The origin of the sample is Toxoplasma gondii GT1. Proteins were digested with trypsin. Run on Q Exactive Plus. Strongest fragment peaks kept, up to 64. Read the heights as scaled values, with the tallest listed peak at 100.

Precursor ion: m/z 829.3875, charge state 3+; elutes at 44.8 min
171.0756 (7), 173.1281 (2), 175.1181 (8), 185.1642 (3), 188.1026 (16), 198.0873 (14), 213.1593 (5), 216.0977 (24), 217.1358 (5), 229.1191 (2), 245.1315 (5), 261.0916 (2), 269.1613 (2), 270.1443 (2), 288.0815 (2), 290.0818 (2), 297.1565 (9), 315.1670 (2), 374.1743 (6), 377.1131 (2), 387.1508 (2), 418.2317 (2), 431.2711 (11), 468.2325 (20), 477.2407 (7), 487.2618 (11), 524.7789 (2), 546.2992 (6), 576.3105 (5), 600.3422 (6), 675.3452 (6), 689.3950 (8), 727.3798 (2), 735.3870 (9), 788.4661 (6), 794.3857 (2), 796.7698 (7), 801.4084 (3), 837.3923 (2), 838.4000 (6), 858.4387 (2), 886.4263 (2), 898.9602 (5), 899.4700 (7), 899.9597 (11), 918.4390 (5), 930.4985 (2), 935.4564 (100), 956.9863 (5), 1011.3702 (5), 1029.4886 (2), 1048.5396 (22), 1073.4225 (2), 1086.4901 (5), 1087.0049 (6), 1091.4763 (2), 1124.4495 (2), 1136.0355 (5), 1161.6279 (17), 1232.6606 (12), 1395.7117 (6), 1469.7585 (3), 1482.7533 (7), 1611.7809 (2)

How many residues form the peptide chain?
A total of 21 residues.

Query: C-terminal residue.
Arginine (R)

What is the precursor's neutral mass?
First m/z − 1.00728, then × 3: 2485.141 Da.

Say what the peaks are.
y1: 175.1181
y3: 431.2711
y4: 546.2992
y5: 675.3452
y6: 838.4000
y7: 935.4564
y7(2+): 468.2325
y8: 1048.5396
y8(2+): 524.7789
y9: 1161.6279
y10: 1232.6606
y11: 1395.7117
y12: 1482.7533
y13: 1611.7809
y14(2+): 886.4263
y18(2+): 1086.4901
y19(2+): 1136.0355
b2: 216.0977
b3: 315.1670
y7-NH3: 918.4390
b2-H2O: 198.0873
b3-H2O: 297.1565
b10-H2O: 1073.4225
a2: 188.1026
int DL: 229.1191
int DGD: 288.0815
int C(+57.02)E: 290.0818
int C(+57.02)ES: 377.1131
int VDGD: 387.1508

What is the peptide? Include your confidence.
1) NTVDGDLC(+57.02)ESYALLPYEDQKR - 0.99